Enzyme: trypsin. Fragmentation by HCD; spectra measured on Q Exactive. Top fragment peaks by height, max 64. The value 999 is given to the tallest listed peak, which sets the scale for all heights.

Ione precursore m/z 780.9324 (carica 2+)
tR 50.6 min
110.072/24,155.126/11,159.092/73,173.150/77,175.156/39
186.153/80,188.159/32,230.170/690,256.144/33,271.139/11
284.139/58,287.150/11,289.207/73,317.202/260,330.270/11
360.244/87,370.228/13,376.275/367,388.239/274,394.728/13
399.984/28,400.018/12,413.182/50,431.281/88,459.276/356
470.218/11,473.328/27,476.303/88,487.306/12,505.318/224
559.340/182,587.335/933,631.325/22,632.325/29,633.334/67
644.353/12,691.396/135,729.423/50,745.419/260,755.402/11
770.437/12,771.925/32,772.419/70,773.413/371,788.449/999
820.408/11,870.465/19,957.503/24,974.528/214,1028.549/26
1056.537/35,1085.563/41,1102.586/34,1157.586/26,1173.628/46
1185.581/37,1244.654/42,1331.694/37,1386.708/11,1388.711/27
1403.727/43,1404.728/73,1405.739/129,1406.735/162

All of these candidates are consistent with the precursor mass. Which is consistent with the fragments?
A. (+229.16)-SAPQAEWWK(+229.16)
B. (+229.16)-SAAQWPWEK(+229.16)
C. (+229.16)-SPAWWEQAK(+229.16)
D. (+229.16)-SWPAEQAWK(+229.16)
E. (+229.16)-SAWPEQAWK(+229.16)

Answer: B
b and y ions with a match: 6 for A, 17 for B, 4 for C, 4 for D and 6 for E.

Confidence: confident
Fragment matches: Imm-W (159.092) | tag ion (230.170) | int. WP-28 (256.144) | int. AAQ (271.139) | int. WP (284.139) | a_1 (289.207) | b_1 (317.202) | a_2 (360.244) | b_2-18 (370.228) | y_1 (376.275) | b_2 (388.239) | y_4(2+) (394.728) | int. PWE (413.182) | a_3 (431.281) | b_3 (459.276) | int. WPW (470.218) | y_2-18 (487.306) | y_2 (505.318) | a_4 (559.340) | b_4 (587.335) | y_3 (691.396) | a_5 (745.419) | b_5-18 (755.402) | y_4-18 (770.437) | precursor-18(2+) (771.925) | precursor-17(2+) (772.419) | b_5 (773.413) | y_4 (788.449) | b_6 (870.465) | y_5-17 (957.503) | y_5 (974.528) | a_7 (1028.549) | b_7 (1056.537) | y_6-17 (1085.563) | y_6 (1102.586) | a_8 (1157.586) | y_7 (1173.628) | b_8 (1185.581) | y_8 (1244.654)